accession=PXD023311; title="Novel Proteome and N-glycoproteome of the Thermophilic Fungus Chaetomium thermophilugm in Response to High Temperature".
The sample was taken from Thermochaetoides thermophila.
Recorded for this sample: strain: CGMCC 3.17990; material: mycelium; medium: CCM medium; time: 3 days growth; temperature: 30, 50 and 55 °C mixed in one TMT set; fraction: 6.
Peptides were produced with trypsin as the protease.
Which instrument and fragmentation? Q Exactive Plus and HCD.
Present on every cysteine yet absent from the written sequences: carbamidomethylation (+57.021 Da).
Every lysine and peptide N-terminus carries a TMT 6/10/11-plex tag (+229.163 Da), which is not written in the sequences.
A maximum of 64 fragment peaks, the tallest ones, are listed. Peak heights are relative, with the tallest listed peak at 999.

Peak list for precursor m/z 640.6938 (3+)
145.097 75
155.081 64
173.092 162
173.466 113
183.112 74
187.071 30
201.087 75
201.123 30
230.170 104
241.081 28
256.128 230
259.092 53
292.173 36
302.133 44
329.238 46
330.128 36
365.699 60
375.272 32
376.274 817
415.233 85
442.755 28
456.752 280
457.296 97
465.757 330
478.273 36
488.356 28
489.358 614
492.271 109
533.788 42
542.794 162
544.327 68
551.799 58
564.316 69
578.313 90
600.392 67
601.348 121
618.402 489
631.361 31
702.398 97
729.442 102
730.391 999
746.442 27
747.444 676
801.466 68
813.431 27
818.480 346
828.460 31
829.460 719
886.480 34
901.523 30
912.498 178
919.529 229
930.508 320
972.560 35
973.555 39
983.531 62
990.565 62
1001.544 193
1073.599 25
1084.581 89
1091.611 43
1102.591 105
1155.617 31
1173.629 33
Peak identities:
376.27: y1+
489.36: y2+
618.40: y3+
747.44: y4+
818.48: y5+
919.53: y6+
990.57: y7+
1091.61: y8+
329.24: b1+
457.30: b2+
544.33: b3+
601.35: b4+
730.39: b5+
829.46: b6+
930.51: b7+
1001.54: b8+
1102.59: b9+
1173.63: b10+
600.39: y3-H2O+
901.52: y6-H2O+
972.56: y7-H2O+
1073.60: y8-H2O+
912.50: b7-H2O+
983.53: b8-H2O+
1084.58: b9-H2O+
1155.62: b10-H2O+
702.40: a5+
801.47: a6+
973.56: a8+
145.10: internal-TA-CO
155.08: internal-TA-H2O
173.09: internal-TA
183.11: internal-VT-H2O
187.07: internal-GE
201.09: internal-AE
201.12: internal-VT
241.08: internal-EE-H2O
259.09: internal-EE
302.13: internal-TAE
330.13: internal-AEE
230.17: intact tag
Candidates:
#1 VQSGEVTATAEEIK | 0.99
Modifications: only the fixed ones; Calculated mass: 1919.0617 Da; Mass error: -1.1 ppm; Intensity explained: 79%; Backbone bonds with an ion: 13 of 13; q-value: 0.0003; Source protein: Iron-sulfur cluster biogenesis chaperone, mitochondrial (CTHT_0033740, G0S5V3); Residues: 613-626; Neutral mass: 1919.060 Da; Order not shown by the fragments: none